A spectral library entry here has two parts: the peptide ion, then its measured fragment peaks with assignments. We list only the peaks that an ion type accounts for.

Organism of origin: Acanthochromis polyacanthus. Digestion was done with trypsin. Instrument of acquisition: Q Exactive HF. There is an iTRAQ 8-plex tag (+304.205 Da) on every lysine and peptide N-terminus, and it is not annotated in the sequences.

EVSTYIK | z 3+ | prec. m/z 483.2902
136.075: 999 <imm. Y>
305.209: 247 <intact tag>
434.251: 492 <b1>
451.313: 917 <y1>
505.328: 65 <a2>
533.320: 209 <b2>
564.397: 314 <y2>
602.340: 146 <b3-H2O>
620.350: 93 <b3>
703.388: 237 <b4-H2O>
721.398: 120 <b4>
Estimated confidence: 99%

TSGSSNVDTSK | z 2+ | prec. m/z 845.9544
305.212: 460 <intact tag>
406.258: 526 <b1>
451.316: 488 <y1>
493.292: 249 <b2>
538.351: 290 <y2>
550.308: 166 <b3>
637.344: 239 <b4>
639.398: 999 <y3>
754.421: 277 <y4>
838.423: 630 <b6>
937.481: 300 <b7>
1052.518: 900 <b8>
1285.664: 359 <y10>
Estimated confidence: 99%